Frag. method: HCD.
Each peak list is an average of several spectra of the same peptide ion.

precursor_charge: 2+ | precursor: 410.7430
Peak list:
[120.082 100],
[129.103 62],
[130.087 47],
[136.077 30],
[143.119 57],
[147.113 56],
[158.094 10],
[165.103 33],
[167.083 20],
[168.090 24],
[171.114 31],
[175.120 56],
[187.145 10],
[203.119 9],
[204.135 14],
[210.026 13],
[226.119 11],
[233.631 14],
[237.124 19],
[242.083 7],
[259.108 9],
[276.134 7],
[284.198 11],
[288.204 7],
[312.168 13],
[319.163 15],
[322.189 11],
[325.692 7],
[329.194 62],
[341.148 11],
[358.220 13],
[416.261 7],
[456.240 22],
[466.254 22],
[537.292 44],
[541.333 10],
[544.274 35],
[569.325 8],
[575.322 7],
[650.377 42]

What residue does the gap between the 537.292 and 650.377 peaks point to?
Difference 113.085, in line with leucine or isoleucine (L/I) (residue mass 113.084).

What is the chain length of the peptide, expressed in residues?
The peptide is 8 residues long.

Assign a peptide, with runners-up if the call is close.
  AVLAHPGR (very high)

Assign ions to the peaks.
143.119: a2; 158.094: y1-NH3; 171.114: b2; 175.120: y1; 233.631: y4^2; 284.198: b3; 312.168: y3-NH3; 322.189: int(LAH); 325.692: y6^2; 329.194: y3; 466.254: y4; 537.292: y5; 650.377: y6

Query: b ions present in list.
b2 and b3.

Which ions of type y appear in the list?
y1, y3, y4, y5 and y6.

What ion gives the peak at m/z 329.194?
The annotation at m/z 329.194 is y3, which stands for the last 3 residues (PGR), charge 1+.

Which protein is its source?
5'-3' exoribonuclease Rnm (rnm, P77766), residues 194 to 201.